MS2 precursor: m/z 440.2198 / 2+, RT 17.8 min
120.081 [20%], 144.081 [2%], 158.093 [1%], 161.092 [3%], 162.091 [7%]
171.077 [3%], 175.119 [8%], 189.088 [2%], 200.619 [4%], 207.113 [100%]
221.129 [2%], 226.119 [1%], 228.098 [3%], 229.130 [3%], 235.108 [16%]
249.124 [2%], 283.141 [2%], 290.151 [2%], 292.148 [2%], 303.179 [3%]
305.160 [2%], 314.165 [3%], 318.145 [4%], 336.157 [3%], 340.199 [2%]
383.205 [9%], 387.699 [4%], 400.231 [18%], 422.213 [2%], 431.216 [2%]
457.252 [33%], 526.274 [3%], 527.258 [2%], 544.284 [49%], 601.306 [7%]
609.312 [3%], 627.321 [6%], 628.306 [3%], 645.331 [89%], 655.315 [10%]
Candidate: SFTSGPGAR (confidence 0.99)
Modified residues: none; Monoisotopic mass: 878.4246 Da; Error: +0.5 ppm; Explained intensity: 91%; Cleavages seen: 6 of 8; Observed mass: 878.425 Da
Peak annotations: 120.081 is imm. F, 158.093 is y1-NH3, 161.092 is internal TS-CO, 171.077 is internal TS-H2O, 175.119 is y1, 189.088 is internal TS, 200.619 is y4++, 207.113 is a2, 221.129 is internal FT-CO, 226.119 is internal PGA, 229.130 is y5++, 235.108 is b2, 249.124 is internal FT, 283.141 is internal GPGA, 303.179 is y3, 314.165 is y7-H2O++, 318.145 is b3-H2O, 336.157 is b3, 383.205 is y4-NH3, 387.699 is y8-H2O++, 400.231 is y4, 431.216 is precursor-H2O++, 457.252 is y5, 526.274 is y6-H2O, 527.258 is y6-NH3, 544.284 is y6, 627.321 is y7-H2O, 628.306 is y7-NH3, 645.331 is y7

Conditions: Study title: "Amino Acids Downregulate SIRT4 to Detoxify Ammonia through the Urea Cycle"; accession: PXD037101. Sample: Mus musculus. Proteolysis: trypsin. The fragmentation method was HCD, and the measurements were made on Orbitrap Fusion Lumos.